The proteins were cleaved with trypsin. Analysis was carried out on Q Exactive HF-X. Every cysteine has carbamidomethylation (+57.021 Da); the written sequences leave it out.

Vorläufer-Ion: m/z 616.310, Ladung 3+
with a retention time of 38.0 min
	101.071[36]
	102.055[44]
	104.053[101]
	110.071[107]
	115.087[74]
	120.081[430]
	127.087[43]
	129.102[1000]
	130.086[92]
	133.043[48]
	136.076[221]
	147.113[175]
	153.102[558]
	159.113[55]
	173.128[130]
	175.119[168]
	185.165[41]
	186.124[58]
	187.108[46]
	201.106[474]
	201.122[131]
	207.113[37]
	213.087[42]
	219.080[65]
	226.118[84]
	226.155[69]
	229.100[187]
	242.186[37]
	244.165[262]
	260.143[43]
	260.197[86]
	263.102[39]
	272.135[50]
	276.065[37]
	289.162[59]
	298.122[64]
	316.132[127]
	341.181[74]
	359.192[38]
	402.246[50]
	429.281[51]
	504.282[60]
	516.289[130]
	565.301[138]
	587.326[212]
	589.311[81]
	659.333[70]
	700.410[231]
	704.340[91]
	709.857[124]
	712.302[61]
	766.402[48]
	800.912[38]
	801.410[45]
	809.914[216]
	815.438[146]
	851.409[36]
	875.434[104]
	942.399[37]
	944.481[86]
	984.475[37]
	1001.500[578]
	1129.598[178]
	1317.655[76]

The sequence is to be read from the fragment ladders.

In neutral form, the 3+ precursor at m/z 616.310 has a mass of 1845.908 Da.

y series, reading in from the C-terminus, initial value water plus a proton (19.018):
y1 175.119: +156.101 = R
y2 289.162: +114.043 = N
y3 402.246: +113.084 = L/I
y4 516.289: +114.043 = N
y5 587.326: +71.037 = A
y6 700.410: +113.084 = L/I
y7 815.438: +115.028 = D
y8 944.481: +129.043 = E
y9 1001.500: +57.019 = G
y10 1129.598: +128.098 = K
y12 1317.655: +188.057 = a gap (could be G + M, in either order)
Whole peptide (MH+) minus the last y ion: 529.26 = a gap that this step does not resolve

The b series is read from the N-terminus and starts from a proton (1.007):
b2 229.100: +228.093 = a gap (could be D + L/I, or E + V, or M + P, or N + N, in either order)
b3 316.132: +87.032 = S

Between the cleavages of b 316.132 and y 1317.655, by the precursor mass: 214.14 = a gap (could be L/I + T, in either order)

Putting the steps together: {228.093}S{214.14}{188.057}KGEDLANLNR. This is not a full sequence. I and L are not distinguished.

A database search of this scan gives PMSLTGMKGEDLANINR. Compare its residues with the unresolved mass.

PM weighs 228.093, for the gap of 228.093.
LT weighs 214.132, for the gap of 214.14.
GM weighs 188.062, for the gap of 188.057.
The whole peptide comes to 1845.908 Da, against 1845.908 measured.

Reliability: 0.99
Ions assigned: y1 = 175.119; y2 = 289.162; y3 = 402.246; y4 = 516.289; y5 = 587.326; y6 = 700.410; y7 = 815.438; y8 = 944.481; y9 = 1001.500; y10 = 1129.598; y10++ = 565.301; y12 = 1317.655; y12++ = 659.333; y13++ = 709.857; y14++ = 766.402; y15++ = 809.914; y16++ = 875.434; b2 = 229.100; b3 = 316.132; y2-NH3 = 272.135; y9-NH3 = 984.475; y15-H2O++ = 800.912; b3-H2O = 298.122; a2 = 201.106; internal-SL-CO = 173.128; internal-KG = 186.124; internal-SL = 201.122; internal-MS = 219.080; internal-MK = 260.143; internal-SLTG = 359.192; immonium E = 102.055; immonium M = 104.053; y15-H2O++ M+1 = 801.410